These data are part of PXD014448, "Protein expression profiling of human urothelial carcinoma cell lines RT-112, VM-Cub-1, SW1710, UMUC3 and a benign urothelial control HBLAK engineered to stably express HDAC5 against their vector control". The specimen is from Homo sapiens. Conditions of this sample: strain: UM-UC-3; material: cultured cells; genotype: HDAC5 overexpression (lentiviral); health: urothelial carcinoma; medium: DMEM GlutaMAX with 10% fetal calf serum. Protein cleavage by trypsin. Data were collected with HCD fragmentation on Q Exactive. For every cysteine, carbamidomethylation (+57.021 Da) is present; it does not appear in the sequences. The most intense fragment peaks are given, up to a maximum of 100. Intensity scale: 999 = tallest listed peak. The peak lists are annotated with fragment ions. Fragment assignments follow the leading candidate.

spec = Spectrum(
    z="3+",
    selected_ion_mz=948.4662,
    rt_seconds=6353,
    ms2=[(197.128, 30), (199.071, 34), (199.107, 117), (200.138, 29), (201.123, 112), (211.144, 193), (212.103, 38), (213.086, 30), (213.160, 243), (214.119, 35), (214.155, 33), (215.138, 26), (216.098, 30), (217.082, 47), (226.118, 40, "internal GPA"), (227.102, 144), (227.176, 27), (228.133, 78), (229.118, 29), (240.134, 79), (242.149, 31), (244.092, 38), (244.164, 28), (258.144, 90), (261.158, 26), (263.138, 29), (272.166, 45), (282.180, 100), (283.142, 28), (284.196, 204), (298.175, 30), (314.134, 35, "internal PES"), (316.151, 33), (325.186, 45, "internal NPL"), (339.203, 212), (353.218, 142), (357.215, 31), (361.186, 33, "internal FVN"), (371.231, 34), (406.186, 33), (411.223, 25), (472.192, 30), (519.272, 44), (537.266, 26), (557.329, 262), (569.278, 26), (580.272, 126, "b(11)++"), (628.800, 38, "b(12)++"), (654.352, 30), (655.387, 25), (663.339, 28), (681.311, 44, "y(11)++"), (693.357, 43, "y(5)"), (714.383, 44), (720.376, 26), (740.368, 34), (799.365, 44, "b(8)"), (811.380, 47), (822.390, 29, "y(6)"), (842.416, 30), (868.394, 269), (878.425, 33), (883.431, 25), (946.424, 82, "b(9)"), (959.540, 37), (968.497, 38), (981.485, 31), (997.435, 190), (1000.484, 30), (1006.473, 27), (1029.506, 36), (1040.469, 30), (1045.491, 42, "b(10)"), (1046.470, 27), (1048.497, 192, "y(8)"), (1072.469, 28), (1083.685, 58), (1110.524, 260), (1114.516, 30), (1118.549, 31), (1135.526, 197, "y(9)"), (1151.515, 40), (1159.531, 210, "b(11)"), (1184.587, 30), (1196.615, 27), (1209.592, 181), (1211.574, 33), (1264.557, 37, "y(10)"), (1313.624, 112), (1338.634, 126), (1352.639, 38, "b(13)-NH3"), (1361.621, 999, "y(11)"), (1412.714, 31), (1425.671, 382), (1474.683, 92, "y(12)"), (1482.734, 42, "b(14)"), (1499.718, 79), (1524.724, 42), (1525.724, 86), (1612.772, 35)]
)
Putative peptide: DSENKGPAFVNPLIPESPEEEELFR, secure, 99%
Modified residues: none
Calculated mass: 2842.3661 Da
Mass error: +3.7 ppm
Matched intensity: 30%
Bonds covered: 12 of 24
Protein match: Acyl-coenzyme A thioesterase 9, mitochondrial (ACOT9, Q9Y305)
Location: 207-231
Measured neutral mass: 2842.377 Da
Order taken from the database: D1-A8, P18-E19, E21-R25